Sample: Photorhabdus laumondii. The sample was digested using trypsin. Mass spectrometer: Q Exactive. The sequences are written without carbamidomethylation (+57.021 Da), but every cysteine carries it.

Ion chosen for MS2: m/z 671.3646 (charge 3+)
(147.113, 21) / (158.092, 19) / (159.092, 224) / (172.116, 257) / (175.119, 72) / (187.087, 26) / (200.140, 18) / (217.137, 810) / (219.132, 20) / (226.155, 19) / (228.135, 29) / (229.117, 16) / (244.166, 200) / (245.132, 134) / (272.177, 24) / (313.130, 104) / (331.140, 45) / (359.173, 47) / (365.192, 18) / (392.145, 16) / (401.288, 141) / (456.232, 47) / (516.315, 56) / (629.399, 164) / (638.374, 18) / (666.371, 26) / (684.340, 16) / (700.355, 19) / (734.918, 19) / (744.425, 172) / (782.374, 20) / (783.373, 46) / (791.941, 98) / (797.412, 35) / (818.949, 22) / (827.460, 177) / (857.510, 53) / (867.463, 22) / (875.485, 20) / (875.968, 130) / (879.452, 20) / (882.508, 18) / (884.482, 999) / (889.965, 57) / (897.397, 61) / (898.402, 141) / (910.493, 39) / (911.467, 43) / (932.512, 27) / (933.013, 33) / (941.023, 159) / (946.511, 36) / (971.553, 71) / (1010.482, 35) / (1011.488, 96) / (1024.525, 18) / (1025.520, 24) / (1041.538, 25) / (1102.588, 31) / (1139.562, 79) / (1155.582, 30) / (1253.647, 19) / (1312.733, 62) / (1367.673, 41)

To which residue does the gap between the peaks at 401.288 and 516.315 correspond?
The difference is 115.027, which corresponds to aspartate (D), residue mass 115.027.

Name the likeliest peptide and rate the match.
1. MINANRPIMNLDLDLLR - 99%

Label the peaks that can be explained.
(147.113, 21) unassigned / (158.092, 19) y1-NH3 / (159.092, 224) unassigned / (172.116, 257) unassigned / (175.119, 72) y1 / (187.087, 26) unassigned / (200.140, 18) internal-IN-CO / (217.137, 810) a2 / (219.132, 20) unassigned / (226.155, 19) unassigned / (228.135, 29) internal-IN / (229.117, 16) internal-LD / (244.166, 200) unassigned / (245.132, 134) b2 / (272.177, 24) unassigned / (313.130, 104) unassigned / (331.140, 45) unassigned / (359.173, 47) b3 / (365.192, 18) unassigned / (392.145, 16) unassigned / (401.288, 141) y3 / (456.232, 47) internal-NANR / (516.315, 56) y4 / (629.399, 164) y5 / (638.374, 18) unassigned / (666.371, 26) unassigned / (684.340, 16) internal-PIMNLD / (700.355, 19) b6 / (734.918, 19) y12^2 / (744.425, 172) y6 / (782.374, 20) unassigned / (783.373, 46) unassigned / (791.941, 98) y13^2 / (797.412, 35) b7 / (818.949, 22) y14-NH3^2 / (827.460, 177) y14^2 / (857.510, 53) y7 / (867.463, 22) unassigned / (875.485, 20) unassigned / (875.968, 130) y15-NH3^2 / (879.452, 20) unassigned / (882.508, 18) a8 / (884.482, 999) y15^2 / (889.965, 57) unassigned / (897.397, 61) unassigned / (898.402, 141) unassigned / (910.493, 39) b8 / (911.467, 43) unassigned / (932.512, 27) y16-NH3^2 / (933.013, 33) y16-NH3^2 13C / (941.023, 159) y16^2 / (946.511, 36) unassigned / (971.553, 71) y8 / (1010.482, 35) unassigned / (1011.488, 96) unassigned / (1024.525, 18) unassigned / (1025.520, 24) unassigned / (1041.538, 25) b9 / (1102.588, 31) y9 / (1139.562, 79) unassigned / (1155.582, 30) b10 / (1253.647, 19) unassigned / (1312.733, 62) y11 / (1367.673, 41) unassigned
Another precursor seems to contribute: GSWLDFEFDPK [z=2] - 147.113 is y1 | 244.166 is y2 | 331.140 is b3 | 782.374 is y6 | 897.397 is y7 | 1010.482 is y8